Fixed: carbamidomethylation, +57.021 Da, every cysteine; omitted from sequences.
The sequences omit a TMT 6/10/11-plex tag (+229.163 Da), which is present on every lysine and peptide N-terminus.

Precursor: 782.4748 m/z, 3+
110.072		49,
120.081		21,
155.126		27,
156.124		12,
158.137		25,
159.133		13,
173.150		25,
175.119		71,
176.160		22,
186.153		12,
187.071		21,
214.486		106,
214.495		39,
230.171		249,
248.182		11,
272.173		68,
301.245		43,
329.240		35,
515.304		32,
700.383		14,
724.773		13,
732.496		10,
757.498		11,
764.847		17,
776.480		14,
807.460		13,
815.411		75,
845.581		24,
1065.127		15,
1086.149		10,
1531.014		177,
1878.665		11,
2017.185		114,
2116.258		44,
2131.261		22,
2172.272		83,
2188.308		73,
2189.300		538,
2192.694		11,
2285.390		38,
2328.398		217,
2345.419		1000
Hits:
#1 VGENADSQIKLSIKR, near certain
Mods: only the fixed ones; Molecular formula: C94[13C]12H184N25[15N]3O30; Bond coverage: 7 of 14; Species: Homo sapiens; Residues the ladder does not order: G2-E3, N4-A5, S7-K10, S12-K14
Peak identities:
175.12	y1
732.50	y4
845.58	y5
1531.01	y9
2017.19	y14
329.24	b1
515.30	b3
700.38	b5
815.41	b6
1086.15	b14 2+
757.50	y9-NH3 2+
301.25	a1
776.48	precursor-H2O 3+
2345.42	precursor
230.17	intact tag

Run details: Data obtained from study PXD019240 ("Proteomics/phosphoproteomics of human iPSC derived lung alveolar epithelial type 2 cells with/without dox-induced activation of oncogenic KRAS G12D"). Species of origin: Homo sapiens. Conditions of this sample: strain: iPSC line with NKX2-1 GFP and SFTPC tdTomato reporters; material: iPSC-derived alveolar epithelial type 2 cells; genotype: doxycycline-inducible KRAS G12D in AAVS1; extract: whole proteome; tmt mix: doxycycline vs vehicle. Protein digestion was performed with trypsin. The instrument used was Q Exactive HF-X. Peaks come from MaxQuant's processed lists, in which most multiply charged fragments are given as 1+.